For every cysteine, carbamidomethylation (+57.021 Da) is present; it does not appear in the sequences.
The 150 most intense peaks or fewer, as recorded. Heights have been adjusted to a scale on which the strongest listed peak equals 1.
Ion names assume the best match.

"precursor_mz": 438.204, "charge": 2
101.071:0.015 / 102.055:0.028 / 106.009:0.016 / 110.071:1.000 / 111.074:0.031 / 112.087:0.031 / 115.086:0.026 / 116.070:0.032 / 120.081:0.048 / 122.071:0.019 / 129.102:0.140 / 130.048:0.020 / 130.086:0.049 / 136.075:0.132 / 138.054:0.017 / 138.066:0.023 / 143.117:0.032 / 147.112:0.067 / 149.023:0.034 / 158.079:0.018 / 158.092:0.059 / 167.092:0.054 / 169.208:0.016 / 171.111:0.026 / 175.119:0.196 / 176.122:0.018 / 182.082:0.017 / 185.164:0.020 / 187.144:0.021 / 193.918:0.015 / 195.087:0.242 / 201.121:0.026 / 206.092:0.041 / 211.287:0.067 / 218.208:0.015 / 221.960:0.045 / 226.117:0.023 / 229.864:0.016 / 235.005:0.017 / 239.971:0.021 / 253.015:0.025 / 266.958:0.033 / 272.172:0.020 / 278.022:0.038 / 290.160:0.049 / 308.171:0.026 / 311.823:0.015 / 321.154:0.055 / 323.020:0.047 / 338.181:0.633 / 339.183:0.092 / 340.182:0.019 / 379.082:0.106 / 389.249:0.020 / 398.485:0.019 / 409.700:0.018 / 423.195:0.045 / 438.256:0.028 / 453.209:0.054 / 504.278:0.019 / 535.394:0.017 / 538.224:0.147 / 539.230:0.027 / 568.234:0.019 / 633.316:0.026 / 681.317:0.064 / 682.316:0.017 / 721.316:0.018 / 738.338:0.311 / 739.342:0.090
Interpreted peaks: 175.119 is y1 +R; 338.181 is y2 +Y; 453.209 is y3 +D; 568.234 is y4 +D; 738.338 is y6 +AV; 308.171 is b3 +HAV; 423.195 is b4 +D; 538.224 is b5 +D; 158.092 is y1-NH3; 321.154 is y2-NH3; 721.316 is y6-NH3; 290.160 is b3-H2O; 143.117 is int. AV-CO; 171.111 is int. AV; 110.071 is imm(H); 112.087 is imm(R-NH3); 136.075 is imm(Y); 111.074 is imm(H) 13C; 176.122 is y1 13C; 339.183 is y2 13C; 539.230 is b5 13C; 739.342 is y6 13C
Proposed peptide: HAVDDYR - 40%; or AHVDDYR - 30%
The order of two neighbouring residues is in doubt.
Neutral mass: 874.393 Da

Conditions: Digest: trypsin. The experiment used Q Exactive HF-X as its mass spectrometer.